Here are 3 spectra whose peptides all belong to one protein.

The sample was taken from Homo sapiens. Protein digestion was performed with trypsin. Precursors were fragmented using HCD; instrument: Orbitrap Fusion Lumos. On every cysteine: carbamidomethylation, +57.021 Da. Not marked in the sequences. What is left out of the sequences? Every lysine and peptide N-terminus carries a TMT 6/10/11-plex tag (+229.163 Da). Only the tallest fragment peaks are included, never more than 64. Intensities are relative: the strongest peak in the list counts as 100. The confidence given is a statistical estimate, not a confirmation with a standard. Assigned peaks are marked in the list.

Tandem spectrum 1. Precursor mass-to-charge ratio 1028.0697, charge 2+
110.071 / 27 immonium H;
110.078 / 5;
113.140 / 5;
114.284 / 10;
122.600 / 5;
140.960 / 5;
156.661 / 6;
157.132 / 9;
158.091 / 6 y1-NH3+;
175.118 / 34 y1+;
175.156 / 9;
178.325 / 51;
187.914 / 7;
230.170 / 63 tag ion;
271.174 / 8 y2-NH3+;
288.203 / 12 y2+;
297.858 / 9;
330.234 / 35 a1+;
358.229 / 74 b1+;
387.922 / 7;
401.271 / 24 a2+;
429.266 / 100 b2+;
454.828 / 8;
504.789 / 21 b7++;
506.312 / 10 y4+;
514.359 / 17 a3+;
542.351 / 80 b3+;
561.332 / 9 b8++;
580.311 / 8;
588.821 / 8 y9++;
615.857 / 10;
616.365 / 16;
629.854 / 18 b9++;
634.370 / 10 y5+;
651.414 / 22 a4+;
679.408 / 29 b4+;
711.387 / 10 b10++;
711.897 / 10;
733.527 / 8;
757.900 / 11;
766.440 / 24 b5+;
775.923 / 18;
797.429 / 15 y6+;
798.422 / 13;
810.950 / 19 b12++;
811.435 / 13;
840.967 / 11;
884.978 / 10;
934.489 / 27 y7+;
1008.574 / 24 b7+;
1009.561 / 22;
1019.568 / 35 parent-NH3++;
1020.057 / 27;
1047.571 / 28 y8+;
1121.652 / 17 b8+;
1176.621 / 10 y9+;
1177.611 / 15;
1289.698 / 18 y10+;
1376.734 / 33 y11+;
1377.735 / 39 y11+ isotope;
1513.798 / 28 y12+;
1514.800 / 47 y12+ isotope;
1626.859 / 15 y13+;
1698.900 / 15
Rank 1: QALHSLELHYQAFLR
Confidence: 99%

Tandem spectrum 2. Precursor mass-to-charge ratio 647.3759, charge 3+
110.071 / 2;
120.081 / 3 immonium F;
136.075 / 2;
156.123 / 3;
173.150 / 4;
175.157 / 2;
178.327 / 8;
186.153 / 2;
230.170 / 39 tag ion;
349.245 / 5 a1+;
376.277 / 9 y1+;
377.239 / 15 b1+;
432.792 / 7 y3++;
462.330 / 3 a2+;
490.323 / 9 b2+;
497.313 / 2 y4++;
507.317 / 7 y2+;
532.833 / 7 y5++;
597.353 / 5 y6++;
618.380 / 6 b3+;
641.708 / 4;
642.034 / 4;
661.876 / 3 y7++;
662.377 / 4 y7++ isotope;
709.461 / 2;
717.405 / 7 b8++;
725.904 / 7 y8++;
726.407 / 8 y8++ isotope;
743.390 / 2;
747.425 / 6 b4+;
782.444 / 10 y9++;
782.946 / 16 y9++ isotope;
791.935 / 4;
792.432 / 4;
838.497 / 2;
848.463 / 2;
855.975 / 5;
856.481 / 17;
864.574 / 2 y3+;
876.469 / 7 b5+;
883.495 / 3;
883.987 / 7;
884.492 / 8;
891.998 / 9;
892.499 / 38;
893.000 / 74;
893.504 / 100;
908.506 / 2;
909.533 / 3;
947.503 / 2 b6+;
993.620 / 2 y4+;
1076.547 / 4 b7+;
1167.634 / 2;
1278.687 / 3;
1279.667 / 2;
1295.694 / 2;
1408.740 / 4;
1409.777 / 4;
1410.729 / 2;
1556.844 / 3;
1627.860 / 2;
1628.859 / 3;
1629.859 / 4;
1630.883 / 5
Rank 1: FLQEEAEKMK
Confidence: 99%

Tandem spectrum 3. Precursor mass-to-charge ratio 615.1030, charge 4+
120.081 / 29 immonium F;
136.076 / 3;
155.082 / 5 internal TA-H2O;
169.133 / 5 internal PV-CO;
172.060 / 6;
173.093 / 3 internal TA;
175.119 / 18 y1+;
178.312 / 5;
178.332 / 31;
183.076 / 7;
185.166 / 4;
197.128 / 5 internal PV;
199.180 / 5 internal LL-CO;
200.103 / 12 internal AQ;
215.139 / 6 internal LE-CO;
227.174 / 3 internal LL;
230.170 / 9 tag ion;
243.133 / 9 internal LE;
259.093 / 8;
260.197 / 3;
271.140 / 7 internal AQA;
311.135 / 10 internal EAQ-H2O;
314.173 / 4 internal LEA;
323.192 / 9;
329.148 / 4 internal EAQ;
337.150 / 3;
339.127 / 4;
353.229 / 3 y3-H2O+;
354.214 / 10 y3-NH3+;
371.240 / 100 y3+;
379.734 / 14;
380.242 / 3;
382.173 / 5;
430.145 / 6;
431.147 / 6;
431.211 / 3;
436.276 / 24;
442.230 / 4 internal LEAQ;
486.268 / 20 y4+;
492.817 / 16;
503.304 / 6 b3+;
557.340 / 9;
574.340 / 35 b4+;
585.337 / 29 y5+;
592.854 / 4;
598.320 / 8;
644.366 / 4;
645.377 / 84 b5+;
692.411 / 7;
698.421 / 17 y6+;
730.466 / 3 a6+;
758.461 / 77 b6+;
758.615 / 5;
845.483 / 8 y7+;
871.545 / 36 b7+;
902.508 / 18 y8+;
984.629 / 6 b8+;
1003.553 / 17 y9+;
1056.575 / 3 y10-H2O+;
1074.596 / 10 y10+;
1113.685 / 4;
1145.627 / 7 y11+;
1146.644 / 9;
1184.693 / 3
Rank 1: ATTAALLLEAQAATGFLVDPVR
Confidence: 99%

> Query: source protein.
Plectin (PLEC, Q15149).